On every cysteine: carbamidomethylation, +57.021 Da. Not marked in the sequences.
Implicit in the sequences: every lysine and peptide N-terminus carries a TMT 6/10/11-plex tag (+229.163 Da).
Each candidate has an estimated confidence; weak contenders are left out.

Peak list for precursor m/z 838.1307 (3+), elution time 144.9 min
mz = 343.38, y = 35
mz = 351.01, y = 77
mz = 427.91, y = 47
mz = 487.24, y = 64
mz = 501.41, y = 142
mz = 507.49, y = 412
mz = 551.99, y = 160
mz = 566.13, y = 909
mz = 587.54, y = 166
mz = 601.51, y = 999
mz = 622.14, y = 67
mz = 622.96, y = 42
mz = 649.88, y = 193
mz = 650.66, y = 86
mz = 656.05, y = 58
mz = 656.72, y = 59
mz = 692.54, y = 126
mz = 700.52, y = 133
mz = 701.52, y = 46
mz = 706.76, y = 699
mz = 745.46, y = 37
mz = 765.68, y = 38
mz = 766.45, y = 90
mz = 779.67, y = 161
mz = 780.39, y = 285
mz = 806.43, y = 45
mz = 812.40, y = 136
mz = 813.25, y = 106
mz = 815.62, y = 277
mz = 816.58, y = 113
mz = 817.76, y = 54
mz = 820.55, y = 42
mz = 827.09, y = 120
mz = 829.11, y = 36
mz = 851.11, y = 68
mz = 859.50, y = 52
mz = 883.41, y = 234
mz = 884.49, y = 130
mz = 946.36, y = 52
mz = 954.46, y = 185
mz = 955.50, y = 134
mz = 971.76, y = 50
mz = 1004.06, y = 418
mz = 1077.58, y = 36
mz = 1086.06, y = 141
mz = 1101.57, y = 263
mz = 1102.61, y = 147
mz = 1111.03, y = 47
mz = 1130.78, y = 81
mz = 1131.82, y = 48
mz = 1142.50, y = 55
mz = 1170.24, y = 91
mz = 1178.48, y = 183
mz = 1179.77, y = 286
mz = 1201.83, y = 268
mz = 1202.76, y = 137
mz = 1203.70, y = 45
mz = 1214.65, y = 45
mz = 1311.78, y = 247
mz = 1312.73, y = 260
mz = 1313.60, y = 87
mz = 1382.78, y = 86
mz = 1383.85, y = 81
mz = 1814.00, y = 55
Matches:
1. LKPGFEAPIFAAW(+3.99)DFANR - highly likely, 90%
Modified residues: oxidation to kynurenine on W13
Molecular formula: C114[13C]8H180N26[15N]2O29
Precursor mass error: +0.9 ppm
Matched intensity: 69%
Bond coverage: 13 of 17
Source protein: Glutamine synthetase (PAPYR_6825, A0ABQ8UJ02)
Protein positions: 296-313
Taxon: Paratrimastix pyriformis
Neutral mass: 2511.370 Da
Ions assigned:
ion	m/z
y4	507.49
y6	812.40
y7	883.41
y8	954.46
y9	1101.57
y10	1214.65
y11	1311.78
y11 2+	656.72
y12	1382.78
y17 2+	1086.06
b1	343.38
b2	700.52
b2 2+	351.01
b4 2+	427.91
b5 2+	501.41
b6	1130.78
b6 2+	566.13
b7	1201.83
b7 2+	601.51
b8 2+	649.88
b9 2+	706.76
b10 2+	780.39
b11 2+	815.62
b12 2+	851.11
b13 2+	946.36
b3-H2O	779.67
b2 isotope	701.52
y7 isotope	884.49
y8 isotope	955.50
y9 isotope	1102.61
b6 isotope	1131.82
b7 isotope	1202.76
y12 isotope	1383.85

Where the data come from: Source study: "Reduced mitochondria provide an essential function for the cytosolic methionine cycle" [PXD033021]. The sample was taken from Paratrimastix pyriformis. The sample: material: cells; tmt channels: differential centrifugation subcellular fractions (LOPIT). Proteins were subjected to digestion with trypsin. Instrument used: Orbitrap Fusion. Fragmentation used: CID. The fragment scans are low resolution (about ±0.5 m/z).